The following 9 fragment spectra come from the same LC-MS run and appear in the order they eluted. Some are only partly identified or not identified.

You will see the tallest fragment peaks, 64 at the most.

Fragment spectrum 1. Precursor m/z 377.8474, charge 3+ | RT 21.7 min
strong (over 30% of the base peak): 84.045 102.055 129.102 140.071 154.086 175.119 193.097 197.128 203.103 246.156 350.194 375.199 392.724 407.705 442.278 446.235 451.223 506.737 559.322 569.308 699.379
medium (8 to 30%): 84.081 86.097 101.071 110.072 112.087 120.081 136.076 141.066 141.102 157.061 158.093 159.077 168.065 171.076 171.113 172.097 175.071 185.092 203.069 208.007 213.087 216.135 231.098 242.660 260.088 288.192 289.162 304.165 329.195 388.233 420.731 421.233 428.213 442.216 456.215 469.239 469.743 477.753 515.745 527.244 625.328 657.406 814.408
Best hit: TESDPQLE(cam)R [45%]
Peaks accounted for: imm. E-H2O at 84.05; imm. L/I at 86.10; imm. Q at 101.07; imm. E at 102.06; imm. R-NH3 at 112.09; y1-NH3 at 158.09; y1 at 175.12; a2 at 203.10; b2-H2O at 213.09; b2 at 231.10; y5^2 at 350.19; y6^2 at 407.71; int(QLE(cam)) at 428.21; y7-H2O^2 at 442.22; y7^2 at 451.22; y8-H2O^2 at 506.74; y8^2 at 515.75; y5 at 699.38; y6 at 814.41

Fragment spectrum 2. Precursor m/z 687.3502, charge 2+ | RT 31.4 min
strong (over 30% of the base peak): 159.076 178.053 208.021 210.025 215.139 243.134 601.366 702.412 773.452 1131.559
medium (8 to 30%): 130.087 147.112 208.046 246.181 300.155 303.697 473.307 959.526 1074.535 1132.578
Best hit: LEGDE(cam)ATGANIVK [65%]; or LEGD(cam)EATGANIVK [5%]
Peaks accounted for, assuming the first: y1-NH3 at 130.09; y1 at 147.11; int(TG) at 159.08; a2 at 215.14; b2 at 243.13; y2 at 246.18; b3 at 300.16; y4 at 473.31; y6 at 601.37; y7 at 702.41; y8 at 773.45; y9 at 959.53; y10 at 1074.54; y11 at 1131.56

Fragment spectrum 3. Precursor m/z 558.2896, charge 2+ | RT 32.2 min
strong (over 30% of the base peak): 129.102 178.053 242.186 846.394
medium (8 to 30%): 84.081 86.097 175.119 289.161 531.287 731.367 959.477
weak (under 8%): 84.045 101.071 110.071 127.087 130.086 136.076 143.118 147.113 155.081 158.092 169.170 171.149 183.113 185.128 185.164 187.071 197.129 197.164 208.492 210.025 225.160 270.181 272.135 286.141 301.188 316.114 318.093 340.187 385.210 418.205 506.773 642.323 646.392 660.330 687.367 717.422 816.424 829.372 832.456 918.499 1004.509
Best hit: (cam)-VLDAEIENR [85%]
PTMs: carbamidomethylation on the N-terminus | Calculated monoisotopic mass: 1114.5619 Da | Mass error: +2.5 ppm | Protein's organism: Amycolatopsis mediterranei
Peaks accounted for: imm. E-H2O at 84.05; imm. L/I at 86.10; a1 at 129.10; y1-NH3 at 158.09; y1 at 175.12; int(DA) at 187.07; a2 at 242.19; b2 at 270.18; y2-NH3 at 272.14; y2 at 289.16; int(DAE) at 316.11; b3 at 385.21; y3 at 418.21; y4 at 531.29; y5-H2O at 642.32; y5 at 660.33; y6 at 731.37; y7-NH3 at 829.37; y7 at 846.39; y8 at 959.48

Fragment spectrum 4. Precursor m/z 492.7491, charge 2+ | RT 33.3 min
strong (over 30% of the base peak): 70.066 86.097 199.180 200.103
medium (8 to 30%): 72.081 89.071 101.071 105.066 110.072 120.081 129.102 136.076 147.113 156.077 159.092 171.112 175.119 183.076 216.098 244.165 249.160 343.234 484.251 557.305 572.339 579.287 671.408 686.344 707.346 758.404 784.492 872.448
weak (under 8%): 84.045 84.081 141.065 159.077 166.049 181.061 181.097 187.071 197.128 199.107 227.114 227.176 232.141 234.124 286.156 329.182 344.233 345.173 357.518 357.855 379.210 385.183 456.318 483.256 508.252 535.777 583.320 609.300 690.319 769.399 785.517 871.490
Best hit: LYQAEFGR picked at isotope +1 [90%]
PTMs: none | Calculated monoisotopic mass: 982.4872 Da | Protein's organism: Amycolatopsis mediterranei
Peaks accounted for: imm. E-H2O at 84.05; imm. L/I at 86.10; imm. Q at 101.07; imm. F at 120.08; imm. Y at 136.08; y1 at 175.12; y2 at 232.14; a2 at 249.16; y6-H2O^2 at 345.17; y3 at 379.21; y4 at 508.25; y5 at 579.29; y6-NH3 at 690.32; y6 at 707.35

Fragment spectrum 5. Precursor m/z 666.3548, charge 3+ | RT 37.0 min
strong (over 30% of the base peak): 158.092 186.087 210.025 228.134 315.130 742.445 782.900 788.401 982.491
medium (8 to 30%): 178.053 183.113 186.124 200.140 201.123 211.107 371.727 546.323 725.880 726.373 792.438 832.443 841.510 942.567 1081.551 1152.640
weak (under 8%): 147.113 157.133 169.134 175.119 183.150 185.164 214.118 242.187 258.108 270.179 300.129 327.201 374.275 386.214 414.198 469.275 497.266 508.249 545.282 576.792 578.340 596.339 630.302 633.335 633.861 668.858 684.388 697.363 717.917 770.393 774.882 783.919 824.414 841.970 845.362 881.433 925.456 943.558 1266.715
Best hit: (cam)-GAEVTDTGGPITVPVGDKVK [70%]
Peaks accounted for: y1 at 147.11; a2 at 158.09; b2 at 186.09; b3 at 315.13; y7^2 at 371.73; y3 at 374.28; b4 at 414.20; y5 at 546.32; int(PVGDKV) at 596.34; y7 at 742.45; y16-NH3^2 at 783.92; y16^2 at 792.44; y8 at 841.51; y17^2 at 841.97; b9 at 845.36; y9 at 942.57

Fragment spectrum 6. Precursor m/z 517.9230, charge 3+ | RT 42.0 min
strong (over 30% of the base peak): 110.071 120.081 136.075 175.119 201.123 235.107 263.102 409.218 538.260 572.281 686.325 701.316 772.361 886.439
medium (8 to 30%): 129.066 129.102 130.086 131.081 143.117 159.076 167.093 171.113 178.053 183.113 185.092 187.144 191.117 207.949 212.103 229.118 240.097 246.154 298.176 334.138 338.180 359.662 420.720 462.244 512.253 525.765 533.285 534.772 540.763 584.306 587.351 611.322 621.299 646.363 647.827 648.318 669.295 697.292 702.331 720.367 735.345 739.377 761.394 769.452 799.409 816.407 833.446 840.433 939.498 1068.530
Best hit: EQTLH(cam)SLNYAYR [70%]
Peaks accounted for: imm. H at 110.07; imm. Y at 136.08; y1 at 175.12; b2-H2O at 240.10; y2 at 338.18; y3 at 409.22; y8^2 at 540.76; y4 at 572.28; y10^2 at 647.83; y5-NH3 at 669.30; y5 at 686.33; b6-H2O at 735.35; y6 at 799.41; y7 at 886.44

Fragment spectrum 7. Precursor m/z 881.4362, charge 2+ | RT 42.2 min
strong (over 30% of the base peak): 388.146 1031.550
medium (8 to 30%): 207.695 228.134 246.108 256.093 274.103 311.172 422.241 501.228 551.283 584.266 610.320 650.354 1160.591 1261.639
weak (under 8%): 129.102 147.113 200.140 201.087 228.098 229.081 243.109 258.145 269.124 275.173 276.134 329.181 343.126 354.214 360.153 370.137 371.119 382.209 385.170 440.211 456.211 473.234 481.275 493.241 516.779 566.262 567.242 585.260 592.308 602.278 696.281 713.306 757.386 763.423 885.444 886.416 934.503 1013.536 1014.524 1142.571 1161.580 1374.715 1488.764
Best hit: (cam)-SENLTEPGNIVEFQK [50%]; or SE(cam)NLTEPGNIVEFQK [25%]
Peaks accounted for, assuming the first: y1-H2O at 129.10; y1 at 147.11; int(NL-CO) at 200.14; int(NL) at 228.13; a2 at 246.11; b2-H2O at 256.09; y2-NH3 at 258.15; int(PGN) at 269.12; b2 at 274.10; y2 at 275.17; int(FQ) at 276.13; int(NLT-H2O) at 311.17; int(NLT) at 329.18; a3 at 360.15; b3-H2O at 370.14; b3-NH3 at 371.12; int(PGNI) at 382.21; int(TEPG) at 385.17; b3 at 388.15; y3 at 422.24; a4 at 473.23; int(PGNIV) at 481.28; b4 at 501.23; y4 at 551.28; b5-H2O at 584.27; b5-NH3 at 585.26; b5 at 602.28; int(PGNIVE) at 610.32; y5 at 650.35; b6-H2O at 713.31; y6 at 763.42; y8 at 934.50; y9-H2O at 1013.54; y9-NH3 at 1014.52; y9 at 1031.55; y10-H2O at 1142.57; y10 at 1160.59; y11 at 1261.64; y12 at 1374.72; y13 at 1488.76

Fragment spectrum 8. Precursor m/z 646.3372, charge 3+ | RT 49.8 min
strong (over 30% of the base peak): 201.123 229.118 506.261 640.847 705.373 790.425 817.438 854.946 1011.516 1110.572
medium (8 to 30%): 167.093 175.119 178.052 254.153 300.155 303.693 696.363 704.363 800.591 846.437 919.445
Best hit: VEEGIEGLVH(cam)ISELAER [75%]
Peaks accounted for: y1 at 175.12; a2 at 201.12; b2 at 229.12; y5-H2O^2 at 300.16; y8^2 at 506.26; y11^2 at 640.85; y12-H2O^2 at 696.36; y6 at 704.36; y12^2 at 705.37; y14^2 at 790.43; y7 at 817.44; y15-NH3^2 at 846.44; y15^2 at 854.95; y8 at 1011.52; y9 at 1110.57

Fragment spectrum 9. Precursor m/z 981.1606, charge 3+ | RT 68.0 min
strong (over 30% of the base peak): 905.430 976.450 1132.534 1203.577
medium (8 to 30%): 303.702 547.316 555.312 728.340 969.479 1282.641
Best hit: ADN(deam)AEILAGLAEIVEEVAGVAQDDVTAEK [80%]
Peaks accounted for: b7 at 728.34; b10 at 969.48; y9 at 976.45; y11 at 1132.53; y12 at 1203.58; b13 at 1282.64

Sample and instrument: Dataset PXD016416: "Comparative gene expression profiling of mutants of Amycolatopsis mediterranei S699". Taxonomy: Amycolatopsis mediterranei S699. Recorded for this sample: material: cells. Cleavage enzyme: trypsin. The spectra were recorded on Q Exactive.